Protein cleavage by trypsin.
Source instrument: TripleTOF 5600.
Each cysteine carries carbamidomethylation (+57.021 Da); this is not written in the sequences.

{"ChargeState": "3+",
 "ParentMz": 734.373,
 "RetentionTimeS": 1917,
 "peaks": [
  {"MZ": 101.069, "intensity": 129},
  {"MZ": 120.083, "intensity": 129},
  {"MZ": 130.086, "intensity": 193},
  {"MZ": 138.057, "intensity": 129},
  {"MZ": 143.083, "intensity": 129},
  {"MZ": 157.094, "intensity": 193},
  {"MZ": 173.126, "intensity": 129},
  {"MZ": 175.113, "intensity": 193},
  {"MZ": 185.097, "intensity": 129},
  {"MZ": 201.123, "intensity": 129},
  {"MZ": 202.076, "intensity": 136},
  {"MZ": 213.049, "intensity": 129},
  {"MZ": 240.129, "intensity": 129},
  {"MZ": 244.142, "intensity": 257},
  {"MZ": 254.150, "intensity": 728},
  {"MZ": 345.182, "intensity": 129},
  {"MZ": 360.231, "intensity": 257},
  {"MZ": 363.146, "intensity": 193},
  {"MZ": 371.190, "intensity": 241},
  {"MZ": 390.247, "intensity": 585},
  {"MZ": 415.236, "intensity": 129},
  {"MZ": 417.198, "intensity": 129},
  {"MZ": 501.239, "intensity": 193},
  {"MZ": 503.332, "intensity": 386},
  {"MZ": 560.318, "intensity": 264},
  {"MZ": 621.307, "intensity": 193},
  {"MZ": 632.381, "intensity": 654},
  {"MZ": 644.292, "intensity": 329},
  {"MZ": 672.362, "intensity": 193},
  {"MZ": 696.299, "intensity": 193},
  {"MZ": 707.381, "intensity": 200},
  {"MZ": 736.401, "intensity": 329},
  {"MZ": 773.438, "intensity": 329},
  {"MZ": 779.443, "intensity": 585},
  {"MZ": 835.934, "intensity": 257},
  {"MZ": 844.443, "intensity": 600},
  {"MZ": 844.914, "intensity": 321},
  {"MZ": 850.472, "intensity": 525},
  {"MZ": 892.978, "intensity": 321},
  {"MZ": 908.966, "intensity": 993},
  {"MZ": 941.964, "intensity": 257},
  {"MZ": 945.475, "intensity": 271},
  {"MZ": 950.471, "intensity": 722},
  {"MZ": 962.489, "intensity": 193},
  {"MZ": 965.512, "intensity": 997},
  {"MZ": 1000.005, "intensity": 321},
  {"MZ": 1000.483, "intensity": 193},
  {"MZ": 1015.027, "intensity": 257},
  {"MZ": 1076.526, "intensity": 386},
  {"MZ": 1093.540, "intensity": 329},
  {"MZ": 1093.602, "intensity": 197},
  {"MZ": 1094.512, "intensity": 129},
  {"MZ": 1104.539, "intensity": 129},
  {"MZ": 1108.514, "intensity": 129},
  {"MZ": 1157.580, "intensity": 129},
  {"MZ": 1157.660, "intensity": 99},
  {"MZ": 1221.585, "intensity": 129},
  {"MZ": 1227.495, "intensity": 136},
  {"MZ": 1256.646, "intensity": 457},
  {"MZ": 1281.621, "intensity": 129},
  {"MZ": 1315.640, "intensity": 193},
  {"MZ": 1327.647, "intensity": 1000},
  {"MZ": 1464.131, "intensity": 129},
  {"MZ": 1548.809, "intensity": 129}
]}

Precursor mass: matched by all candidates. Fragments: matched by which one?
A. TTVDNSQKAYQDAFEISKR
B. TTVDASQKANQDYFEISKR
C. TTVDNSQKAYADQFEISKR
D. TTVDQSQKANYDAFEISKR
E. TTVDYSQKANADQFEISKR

TTVDNSQKAYQDAFEISKR, labeled A. Count of matched b and y ions: 14 for A, 7 for B, 12 for C, 9 for D and 8 for E.

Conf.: 90%
Interpreted peaks: imm F (120.083) | int(TV) (201.123) | y3 (390.247) | b4 (417.198) | y4 (503.332) | y5 (632.381) | y6 (779.443) | y14 2+ (835.934) | y7 (850.472) | y16-NH3 2+ (941.964) | b9 (945.475) | y16 2+ (950.471) | y8 (965.512) | y17 2+ (1000.005) | y9-NH3 (1076.526) | b10 (1108.514) | y10 (1256.646) | y11 (1327.647)